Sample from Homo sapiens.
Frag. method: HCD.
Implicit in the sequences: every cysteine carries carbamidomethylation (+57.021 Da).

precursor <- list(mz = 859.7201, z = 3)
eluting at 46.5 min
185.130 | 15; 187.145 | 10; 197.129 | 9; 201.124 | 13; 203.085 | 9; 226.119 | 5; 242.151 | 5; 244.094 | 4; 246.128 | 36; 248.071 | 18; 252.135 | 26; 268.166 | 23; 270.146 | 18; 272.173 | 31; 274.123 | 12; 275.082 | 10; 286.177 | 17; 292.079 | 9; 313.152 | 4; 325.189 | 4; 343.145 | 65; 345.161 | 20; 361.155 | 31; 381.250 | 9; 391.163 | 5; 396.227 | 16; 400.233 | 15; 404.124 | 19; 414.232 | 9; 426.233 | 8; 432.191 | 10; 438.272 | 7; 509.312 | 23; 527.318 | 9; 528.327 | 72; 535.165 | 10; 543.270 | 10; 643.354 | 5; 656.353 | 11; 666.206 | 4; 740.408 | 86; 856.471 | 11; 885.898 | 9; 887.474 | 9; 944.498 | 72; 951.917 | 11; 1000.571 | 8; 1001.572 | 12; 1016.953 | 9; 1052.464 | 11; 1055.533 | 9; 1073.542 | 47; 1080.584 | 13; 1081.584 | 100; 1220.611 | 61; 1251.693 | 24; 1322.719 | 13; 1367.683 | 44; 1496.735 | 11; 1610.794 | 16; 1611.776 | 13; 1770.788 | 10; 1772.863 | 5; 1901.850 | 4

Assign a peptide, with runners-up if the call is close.
LSCIAMMCNEFFEGFPDKQPR
Match probability: 99%
Close rivals: nothing close

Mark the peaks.
185.130 -> int(IA) | 201.124 -> b2 | 203.085 -> int(AM) | 226.119 -> int(QP) | 244.094 -> int(NE) | 246.128 -> int(CI-CO) | 248.071 -> int(SC) | 272.173 -> y2 | 274.123 -> int(CI) | 275.082 -> int(CN) | 292.079 -> int(MC) | 343.145 -> b3-H2O | 345.161 -> int(CIA) | 361.155 -> b3 | 391.163 -> int(NEF) | 400.233 -> y3 | 404.124 -> int(CNE) | 432.191 -> int(SCIA) | 528.327 -> y4 | 535.165 -> int(MCNE) | 643.354 -> y5 | 740.408 -> y6 | 885.898 -> y14²⁺ | 887.474 -> y7 | 944.498 -> y8 | 1016.953 -> y16²⁺ | 1052.464 -> y17²⁺ | 1055.533 -> y9-H2O | 1073.542 -> y9 | 1220.611 -> y10 | 1367.683 -> y11 | 1496.735 -> y12 | 1770.788 -> y14 | 1901.850 -> y15

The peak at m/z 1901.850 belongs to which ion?
m/z 1901.850 corresponds to y15, i.e. the last 15 residues (MCNEFFEGFPDKQPR), charge 1+.